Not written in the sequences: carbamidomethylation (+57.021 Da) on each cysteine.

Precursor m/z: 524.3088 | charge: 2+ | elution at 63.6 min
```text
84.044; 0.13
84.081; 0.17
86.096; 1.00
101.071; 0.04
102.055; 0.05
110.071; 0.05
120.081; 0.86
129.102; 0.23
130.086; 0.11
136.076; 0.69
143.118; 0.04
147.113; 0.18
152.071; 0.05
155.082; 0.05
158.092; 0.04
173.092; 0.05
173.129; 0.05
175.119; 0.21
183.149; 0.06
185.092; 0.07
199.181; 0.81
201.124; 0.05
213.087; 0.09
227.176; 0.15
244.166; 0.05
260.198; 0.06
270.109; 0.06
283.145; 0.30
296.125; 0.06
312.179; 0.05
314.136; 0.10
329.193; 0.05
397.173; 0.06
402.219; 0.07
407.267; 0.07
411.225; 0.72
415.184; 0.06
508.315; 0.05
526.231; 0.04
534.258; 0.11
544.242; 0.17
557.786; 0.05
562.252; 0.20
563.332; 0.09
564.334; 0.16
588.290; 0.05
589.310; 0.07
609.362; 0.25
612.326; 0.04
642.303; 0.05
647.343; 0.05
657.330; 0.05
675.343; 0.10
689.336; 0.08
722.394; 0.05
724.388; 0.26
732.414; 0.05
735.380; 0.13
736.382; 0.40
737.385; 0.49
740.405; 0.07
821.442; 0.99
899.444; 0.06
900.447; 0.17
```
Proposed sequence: IIPDTTFIK (confidence 0.99)
Modifications: none; Precursor error: +1.8 ppm; Explained intensity: 59%; Bond coverage: 7 of 8; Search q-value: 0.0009
Peaks accounted for:
* 147.11 = y1
* 260.20 = y2
* 407.27 = y3
* 508.32 = y4
* 609.36 = y5
* 724.39 = y6
* 821.44 = y7
* 411.23 = y7(2+)
* 227.18 = b2
* 129.10 = y1-H2O
* 130.09 = y1-NH3
* 402.22 = y7-H2O(2+)
* 199.18 = a2
* 185.09 = int. PD-CO
* 213.09 = int. PD
* 296.13 = int. PDT-H2O
* 314.14 = int. PDT
* 415.18 = int. PDTT
* 562.25 = int. PDTTF
* 84.08 = imm(K-NH3)
* 86.10 = imm(L/I)
* 120.08 = imm(F)

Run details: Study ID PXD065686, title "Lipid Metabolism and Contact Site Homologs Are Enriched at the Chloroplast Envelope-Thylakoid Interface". Material from Lathyrus oleraceus was analysed. Recorded for this sample: material: chloroplast membrane fraction; extract: sucrose gradient membrane fraction, in-gel tryptic digest. The proteins were cleaved with trypsin. Run on Orbitrap Eclipse.